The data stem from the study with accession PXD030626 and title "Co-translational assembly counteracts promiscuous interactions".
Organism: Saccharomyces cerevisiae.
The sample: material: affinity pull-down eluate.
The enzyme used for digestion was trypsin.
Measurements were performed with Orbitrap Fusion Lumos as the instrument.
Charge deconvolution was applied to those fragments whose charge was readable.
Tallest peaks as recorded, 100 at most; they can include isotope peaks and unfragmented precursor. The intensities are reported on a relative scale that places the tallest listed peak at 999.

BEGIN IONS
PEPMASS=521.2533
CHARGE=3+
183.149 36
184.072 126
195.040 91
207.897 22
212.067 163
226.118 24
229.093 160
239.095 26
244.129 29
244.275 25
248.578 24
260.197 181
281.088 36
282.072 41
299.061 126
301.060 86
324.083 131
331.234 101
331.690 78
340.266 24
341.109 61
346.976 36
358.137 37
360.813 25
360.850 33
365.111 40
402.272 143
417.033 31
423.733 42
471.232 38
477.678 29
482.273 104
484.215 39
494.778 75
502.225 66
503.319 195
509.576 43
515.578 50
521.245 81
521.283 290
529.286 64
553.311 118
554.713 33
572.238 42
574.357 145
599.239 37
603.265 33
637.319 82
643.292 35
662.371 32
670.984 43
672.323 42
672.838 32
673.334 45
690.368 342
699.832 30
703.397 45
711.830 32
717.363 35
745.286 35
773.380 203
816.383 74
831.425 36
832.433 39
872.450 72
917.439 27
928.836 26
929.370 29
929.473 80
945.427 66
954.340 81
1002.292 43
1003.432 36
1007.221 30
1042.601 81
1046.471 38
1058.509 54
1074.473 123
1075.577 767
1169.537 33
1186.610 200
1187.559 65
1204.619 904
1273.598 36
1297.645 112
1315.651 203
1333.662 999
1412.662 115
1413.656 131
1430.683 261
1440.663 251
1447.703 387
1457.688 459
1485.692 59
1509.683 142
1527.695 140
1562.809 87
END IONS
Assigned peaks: 260.20 = y2 +LK; 331.23 = y3 +A; 402.27 = y4 +A; 503.32 = y5 +T; 574.36 = y6 +A; 703.40 = y7 +E; 494.78 = y9^2+ +RE; 1075.58 = y10 +S; 1204.62 = y11 +E; 1333.66 = y12 +E; 1447.70 = y13 +N; 229.09 = b2 +NN; 358.14 = b3 +E; 529.29 = y10-H2O^2+; 1186.61 = y11-H2O; 1315.65 = y12-H2O; 1430.68 = y13-NH3; 212.07 = b2-NH3; 341.11 = b3-NH3; 515.58 = prec-NH3^3+; 226.12 = internal ATA-H2O; 244.13 = internal ATA; 502.23 = internal EESR
Best candidate: NNEESREEATAALK
Est. probability: 99%
Modified residues: none
Precursor error: +0.1 ppm
Bond coverage: 11 of 13
Protein's organism: Saccharomyces cerevisiae
Measured neutral mass: 1560.738 Da